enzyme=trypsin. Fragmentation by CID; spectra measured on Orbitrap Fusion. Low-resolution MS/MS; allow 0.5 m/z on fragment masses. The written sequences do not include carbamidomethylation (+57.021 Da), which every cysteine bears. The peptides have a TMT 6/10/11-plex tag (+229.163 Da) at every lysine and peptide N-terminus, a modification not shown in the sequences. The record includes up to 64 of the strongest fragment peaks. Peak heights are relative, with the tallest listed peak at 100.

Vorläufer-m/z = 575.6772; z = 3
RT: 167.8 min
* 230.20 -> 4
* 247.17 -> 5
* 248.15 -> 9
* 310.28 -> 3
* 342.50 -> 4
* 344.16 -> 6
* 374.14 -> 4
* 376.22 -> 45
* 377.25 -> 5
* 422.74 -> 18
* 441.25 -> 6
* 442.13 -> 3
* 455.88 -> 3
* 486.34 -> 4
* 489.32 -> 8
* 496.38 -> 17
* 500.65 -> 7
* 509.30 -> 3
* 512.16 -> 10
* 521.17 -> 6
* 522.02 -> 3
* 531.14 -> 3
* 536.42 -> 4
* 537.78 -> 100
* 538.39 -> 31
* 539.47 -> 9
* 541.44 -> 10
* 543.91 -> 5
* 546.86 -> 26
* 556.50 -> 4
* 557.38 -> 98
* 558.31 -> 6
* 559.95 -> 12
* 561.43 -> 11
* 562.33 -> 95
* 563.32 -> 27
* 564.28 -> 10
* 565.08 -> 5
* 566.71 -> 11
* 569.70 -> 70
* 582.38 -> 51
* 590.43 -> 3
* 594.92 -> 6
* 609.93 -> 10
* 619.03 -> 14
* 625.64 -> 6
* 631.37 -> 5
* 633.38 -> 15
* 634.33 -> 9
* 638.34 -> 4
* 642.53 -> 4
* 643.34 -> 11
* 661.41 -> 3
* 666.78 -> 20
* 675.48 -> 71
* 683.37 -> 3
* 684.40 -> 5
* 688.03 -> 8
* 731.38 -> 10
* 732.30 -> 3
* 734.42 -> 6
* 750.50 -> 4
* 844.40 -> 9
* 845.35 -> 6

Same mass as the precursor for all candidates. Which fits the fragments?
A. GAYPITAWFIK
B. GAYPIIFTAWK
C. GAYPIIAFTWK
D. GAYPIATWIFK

Choice B (GAYPIIFTAWK).

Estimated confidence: 0.99
Ion assignments: y1 = 376.22; y1 isotope = 377.25; b6++ = 422.74; y5++ = 441.25; b7++ = 496.38; b3 = 521.17; b8-H2O++ = 537.78; b8++ = 546.86; y2 = 562.33; y2 isotope = 563.32; prec-H2O+++ = 569.70; b9++ = 582.38; y3 = 633.38; b10++ = 675.48; y9++ = 684.40; b5 = 731.38; b5 isotope = 732.30; y4 = 734.42; b6 = 844.40; b6 isotope = 845.35